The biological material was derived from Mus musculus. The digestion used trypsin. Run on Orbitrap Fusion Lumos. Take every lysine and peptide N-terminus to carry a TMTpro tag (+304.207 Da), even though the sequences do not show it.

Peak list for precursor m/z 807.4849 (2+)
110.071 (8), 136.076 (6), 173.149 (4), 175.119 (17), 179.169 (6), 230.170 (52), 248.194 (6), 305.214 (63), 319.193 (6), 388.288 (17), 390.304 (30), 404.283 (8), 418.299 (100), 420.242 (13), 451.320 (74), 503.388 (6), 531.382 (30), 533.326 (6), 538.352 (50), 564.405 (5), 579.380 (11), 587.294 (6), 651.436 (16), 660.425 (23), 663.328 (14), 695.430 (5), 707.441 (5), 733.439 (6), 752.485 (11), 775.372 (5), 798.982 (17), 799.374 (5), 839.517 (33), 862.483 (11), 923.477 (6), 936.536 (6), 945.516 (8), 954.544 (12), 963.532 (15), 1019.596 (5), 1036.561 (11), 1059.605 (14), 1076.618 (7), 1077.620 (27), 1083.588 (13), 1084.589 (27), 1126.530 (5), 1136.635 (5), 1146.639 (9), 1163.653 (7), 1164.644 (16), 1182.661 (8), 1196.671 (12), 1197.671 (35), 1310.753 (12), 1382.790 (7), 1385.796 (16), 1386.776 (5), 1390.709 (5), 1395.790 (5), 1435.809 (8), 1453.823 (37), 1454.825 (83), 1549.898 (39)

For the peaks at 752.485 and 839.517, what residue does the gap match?
Here the gap is 87.032, a match for serine (S) with its residue mass of 87.032.

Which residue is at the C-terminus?
K, that is, lysine.

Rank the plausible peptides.
LIEDSTLSK, confident

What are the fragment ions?
cleaved tag 305.21; a1 390.30; b1 418.30; y1 451.32; a2 503.39; b2 531.38; y2 538.35; y3 651.44; b3 660.43; y4 752.49; y5 839.52; b5 862.48; y6-H2O 936.54; b6-H2O 945.52; y6 954.54; b6 963.53; b7 1076.62; y7 1083.59; b8 1163.65; y8 1196.67

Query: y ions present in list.
y1, y2, y3, y4, y5, y6, y7 and y8.

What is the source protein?
Ubiquitin carboxyl-terminal hydrolase 24 (Usp24, B1AY13), residues 410 to 418.

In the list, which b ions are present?
b1, b2, b3, b5, b6, b7 and b8.